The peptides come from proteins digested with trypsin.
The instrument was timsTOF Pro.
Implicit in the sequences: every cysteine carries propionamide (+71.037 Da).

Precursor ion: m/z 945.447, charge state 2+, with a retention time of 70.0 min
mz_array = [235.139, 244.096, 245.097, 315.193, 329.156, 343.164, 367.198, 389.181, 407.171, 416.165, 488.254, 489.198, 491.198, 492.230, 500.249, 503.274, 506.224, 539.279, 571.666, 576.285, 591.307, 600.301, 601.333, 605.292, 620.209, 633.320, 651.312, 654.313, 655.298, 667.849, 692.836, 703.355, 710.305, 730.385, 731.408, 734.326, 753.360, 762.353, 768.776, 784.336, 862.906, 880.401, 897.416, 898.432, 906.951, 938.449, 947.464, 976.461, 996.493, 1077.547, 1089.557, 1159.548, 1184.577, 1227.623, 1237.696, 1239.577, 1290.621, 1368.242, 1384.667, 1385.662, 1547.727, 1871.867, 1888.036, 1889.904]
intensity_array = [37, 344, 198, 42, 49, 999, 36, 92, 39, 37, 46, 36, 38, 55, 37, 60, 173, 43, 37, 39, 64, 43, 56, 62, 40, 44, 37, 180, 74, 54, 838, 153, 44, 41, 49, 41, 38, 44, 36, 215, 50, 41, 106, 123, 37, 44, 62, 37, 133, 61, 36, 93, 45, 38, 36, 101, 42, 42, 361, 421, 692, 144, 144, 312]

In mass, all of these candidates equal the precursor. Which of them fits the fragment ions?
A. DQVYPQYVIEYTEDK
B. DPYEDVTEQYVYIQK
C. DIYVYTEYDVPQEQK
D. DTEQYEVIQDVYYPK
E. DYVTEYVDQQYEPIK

It is A, DQVYPQYVIEYTEDK. Matched b and y ions: 12 for A, 1 for B, 1 for C, 0 for D and 0 for E.

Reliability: 0.99
Ion assignments:
| m/z | ion |
|---|---|
| 244.096 | b2+ |
| 343.164 | b3+ |
| 389.181 | int. YPQ |
| 488.254 | int. QVYP |
| 489.198 | b4-NH3+ |
| 492.230 | y4+ |
| 506.224 | b4+ |
| 601.333 | int. PQYVI |
| 655.298 | y5+ |
| 692.836 | y11++ |
| 784.336 | y6+ |
| 880.401 | y7-NH3+ |
| 897.416 | y7+ |
| 996.493 | y8+ |
| 1159.548 | y9+ |
| 1384.667 | y11+ |
| 1385.662 | y11+ isotope |
| 1547.727 | y12+ |